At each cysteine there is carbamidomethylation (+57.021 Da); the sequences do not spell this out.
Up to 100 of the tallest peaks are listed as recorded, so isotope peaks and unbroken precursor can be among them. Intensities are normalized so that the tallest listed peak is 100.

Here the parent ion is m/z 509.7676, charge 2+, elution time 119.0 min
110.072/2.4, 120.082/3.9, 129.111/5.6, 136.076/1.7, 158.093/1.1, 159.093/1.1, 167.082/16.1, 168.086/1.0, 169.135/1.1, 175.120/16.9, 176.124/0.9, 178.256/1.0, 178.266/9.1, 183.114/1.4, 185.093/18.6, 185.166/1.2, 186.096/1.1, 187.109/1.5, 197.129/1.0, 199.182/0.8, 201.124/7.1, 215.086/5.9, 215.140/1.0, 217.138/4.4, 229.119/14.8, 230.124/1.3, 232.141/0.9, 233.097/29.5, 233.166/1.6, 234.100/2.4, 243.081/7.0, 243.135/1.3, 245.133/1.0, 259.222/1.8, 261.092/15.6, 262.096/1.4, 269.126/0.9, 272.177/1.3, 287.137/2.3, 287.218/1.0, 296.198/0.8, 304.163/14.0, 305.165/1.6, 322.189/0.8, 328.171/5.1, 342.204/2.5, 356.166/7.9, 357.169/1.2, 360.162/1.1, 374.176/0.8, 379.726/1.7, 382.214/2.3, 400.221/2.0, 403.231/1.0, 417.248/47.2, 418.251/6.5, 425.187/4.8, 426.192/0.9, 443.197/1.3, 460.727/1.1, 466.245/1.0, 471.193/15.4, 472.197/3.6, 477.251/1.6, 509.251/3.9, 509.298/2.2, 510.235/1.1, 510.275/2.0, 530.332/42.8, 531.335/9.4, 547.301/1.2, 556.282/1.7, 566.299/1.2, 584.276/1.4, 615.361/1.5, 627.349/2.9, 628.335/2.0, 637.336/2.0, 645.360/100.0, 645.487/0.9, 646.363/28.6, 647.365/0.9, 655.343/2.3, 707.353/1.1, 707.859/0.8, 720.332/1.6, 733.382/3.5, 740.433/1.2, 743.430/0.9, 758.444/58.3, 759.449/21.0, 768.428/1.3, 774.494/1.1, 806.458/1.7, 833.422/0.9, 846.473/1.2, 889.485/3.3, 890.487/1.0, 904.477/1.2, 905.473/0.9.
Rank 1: EMIDILER (firm)
Elemental formula: C43H75N11O15S; Monoisotopic mass: 1017.5165 Da; Precursor mass error: +4.1 ppm; Backbone bonds with an ion: 7 of 7; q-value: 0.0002; Source protein: 2-oxoglutarate dehydrogenase E1 component (sucA, Q2K3F2); Order not fixed by the main ion series: none
Assigned peaks: 158.09 y1-NH3, 175.12 y1, 176.12 y1 13C, 201.12 ID-CO internal, 215.14 LE-CO internal, 217.14 MI-CO internal, 229.12 ID internal, 230.12 ID internal 13C, 233.10 a2, 234.10 a2 13C, 243.08 b2-H2O, 243.14 LE internal, 245.13 MI internal, 261.09 b2, 262.10 b2 13C, 287.14 y2-NH3, 304.16 y2, 305.17 y2 13C, 342.20 IDI internal, 356.17 b3-H2O, 357.17 b3-H2O 13C, 360.16 MID internal, 374.18 b3, 379.73 y6++, 400.22 y3-NH3, 417.25 y3, 418.25 y3 13C, 471.19 b4-H2O, 472.20 b4-H2O 13C, 530.33 y4, 531.34 y4 13C, 584.28 b5-H2O, 627.35 y5-H2O, 628.34 y5-NH3, 645.36 y5, 646.36 y5 13C, 647.37 y5 13C2, 740.43 y6-H2O, 758.44 y6, 759.45 y6 13C, 889.49 y7, 890.49 y7 13C

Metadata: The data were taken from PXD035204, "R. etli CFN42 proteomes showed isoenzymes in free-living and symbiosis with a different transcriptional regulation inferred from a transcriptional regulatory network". The sample was prepared from Rhizobium etli CFN 42. Sample details: strain: CFN42; material: bacteroids from root nodules; setting: symbiosis with Phaseolus vulgaris; time: 18 days post-inoculation. Protein digestion was performed with trypsin. How were the spectra acquired? On LTQ, using HCD.